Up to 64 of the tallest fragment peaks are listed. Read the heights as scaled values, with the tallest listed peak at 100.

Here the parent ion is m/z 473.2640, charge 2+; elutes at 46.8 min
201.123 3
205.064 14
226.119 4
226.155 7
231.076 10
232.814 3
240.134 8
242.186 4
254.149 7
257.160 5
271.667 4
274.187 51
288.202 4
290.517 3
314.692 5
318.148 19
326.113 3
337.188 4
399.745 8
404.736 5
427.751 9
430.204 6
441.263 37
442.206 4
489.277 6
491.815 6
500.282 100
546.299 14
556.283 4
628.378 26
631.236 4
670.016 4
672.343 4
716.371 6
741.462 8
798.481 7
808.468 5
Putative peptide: M(+15.99)GLKPEVR (prob. 99%)
Modified residues: oxidation on M1
Precursor mass error: +2.2 ppm
Intensity explained: 71%
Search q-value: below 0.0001
Residues whose order the peaks leave open: P5-E6, V7-R8
Peak labels: 205.064 = b(2), 226.155 = int KP, 242.186 = int LK, 254.149 = b(3)-64, 257.160 = y(2)-17, 274.187 = y(2), 314.692 = y(5)^2, 318.148 = b(3), 399.745 = y(7)^2, 441.263 = p-64^2, 500.282 = y(4), 628.378 = y(5), 672.343 = b(6), 741.462 = y(6), 798.481 = y(7)

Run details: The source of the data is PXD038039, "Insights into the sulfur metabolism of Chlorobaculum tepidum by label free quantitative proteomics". The analysed material came from Chlorobaculum tepidum TLS. Protein cleavage by trypsin. Fragmentation mode: HCD.